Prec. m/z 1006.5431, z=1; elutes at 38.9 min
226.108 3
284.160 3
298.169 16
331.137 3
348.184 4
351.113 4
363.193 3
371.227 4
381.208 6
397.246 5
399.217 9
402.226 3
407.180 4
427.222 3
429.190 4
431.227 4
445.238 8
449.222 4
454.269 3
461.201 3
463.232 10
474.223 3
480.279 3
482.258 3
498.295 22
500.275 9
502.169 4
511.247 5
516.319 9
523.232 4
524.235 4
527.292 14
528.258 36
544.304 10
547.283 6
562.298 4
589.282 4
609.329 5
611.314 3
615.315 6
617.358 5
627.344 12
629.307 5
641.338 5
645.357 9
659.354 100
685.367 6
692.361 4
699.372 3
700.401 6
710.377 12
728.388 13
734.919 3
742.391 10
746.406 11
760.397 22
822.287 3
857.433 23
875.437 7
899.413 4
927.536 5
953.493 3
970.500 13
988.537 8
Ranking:
- VFTPVTTEI | confident, 99%
Modifications: none; Monoisotopic mass: 1005.5383 Da; Precursor error: -2.4 ppm; Backbone bonds with an ion: 7 of 8; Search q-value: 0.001; Protein: Endoplasmic reticulum resident protein 44 (ERP44, Q9BS26); Position in protein: 23-31; Neutral mass: 1005.536 Da; Order taken from the database: V1-F2
Ions assigned: y(4) 463.232, y(5) 562.298, y(6) 659.354, y(7) 760.397, b(3) 348.184, b(4) 445.238, b(5) 544.304, b(6) 645.357, b(7) 746.406, b(8) 875.437, y(6)-H2O 641.338, y(7)-H2O 742.391, b(4)-H2O 427.222, b(6)-H2O 627.344, b(7)-H2O 728.388, b(8)-H2O 857.433, a(6) 617.358, internal-TPV 298.169, internal-TPVT 399.217, internal-PVTTE 528.258

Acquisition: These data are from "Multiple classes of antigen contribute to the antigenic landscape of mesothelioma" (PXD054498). The analysed material came from Homo sapiens. Conditions of this sample: material: pleural effusion cells; clinical group: epithelioid malignant pleural mesothelioma; extract: HLA class I peptides (W6/32 immunoprecipitation). Digestion protocol: none (no protease). Mass spectrometer used: Bruker Daltonics timsTOF series.